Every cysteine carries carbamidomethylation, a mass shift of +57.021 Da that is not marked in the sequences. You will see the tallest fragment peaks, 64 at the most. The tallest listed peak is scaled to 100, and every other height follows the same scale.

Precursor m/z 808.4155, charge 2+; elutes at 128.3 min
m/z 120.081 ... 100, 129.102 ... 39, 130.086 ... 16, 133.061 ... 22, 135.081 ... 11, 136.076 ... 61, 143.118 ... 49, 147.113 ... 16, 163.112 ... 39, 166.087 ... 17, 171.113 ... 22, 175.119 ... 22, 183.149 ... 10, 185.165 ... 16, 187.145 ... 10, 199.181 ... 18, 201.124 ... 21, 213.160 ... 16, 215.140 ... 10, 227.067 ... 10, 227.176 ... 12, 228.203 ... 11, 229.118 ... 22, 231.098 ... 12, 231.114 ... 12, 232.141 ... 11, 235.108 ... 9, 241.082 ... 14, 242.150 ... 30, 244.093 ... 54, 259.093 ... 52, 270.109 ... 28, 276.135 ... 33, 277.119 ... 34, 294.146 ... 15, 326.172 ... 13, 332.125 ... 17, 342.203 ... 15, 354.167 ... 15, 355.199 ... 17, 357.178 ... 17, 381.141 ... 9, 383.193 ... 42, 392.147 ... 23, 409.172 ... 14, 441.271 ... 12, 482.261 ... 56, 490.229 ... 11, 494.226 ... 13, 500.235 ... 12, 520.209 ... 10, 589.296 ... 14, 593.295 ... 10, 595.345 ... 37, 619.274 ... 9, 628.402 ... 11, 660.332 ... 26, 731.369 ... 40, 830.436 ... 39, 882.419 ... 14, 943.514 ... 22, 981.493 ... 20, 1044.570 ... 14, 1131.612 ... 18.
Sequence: EEIQPGDIVIIDQF
Match probability: 99%
Other contenders: none
Modifications: none | Molecular formula: C73H114N16O25 | Calculated mass: 1614.8141 Da | Share of listed intensity explained: 40% | Cleavages seen: 7 of 13 | Source protein: S-methyl-5'-thioadenosine phosphorylase (MTAP, Q13126) | Specificity: one end was not made by the enzyme
Peaks accounted for: 120.08 immonium F | 166.09 y1 | 231.10 a2 | 241.08 b2-H2O | 259.09 b2 | 270.11 internal-PGD | 276.14 y2-H2O | 277.12 y2-NH3 | 294.15 y2 | 342.20 internal-IID | 354.17 b3-H2O | 357.18 internal-IDQ | 383.19 internal-PGDI | 392.15 y3-NH3 | 409.17 y3 | 441.27 internal-DIVI | 482.26 internal-PGDIV | 500.24 b4 | 595.35 internal-PGDIVI | 882.42 b8 | 981.49 b9

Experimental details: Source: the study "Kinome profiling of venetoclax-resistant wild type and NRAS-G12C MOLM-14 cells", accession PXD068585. The specimen is from Homo sapiens. The sample: strain: MOLM-14; material: cells; genotype: NRAS G12C; extract: multiplexed kinase inhibitor bead enrichment. Enzyme used for proteolysis: trypsin. Instrument: Q Exactive HF (fragmentation by HCD).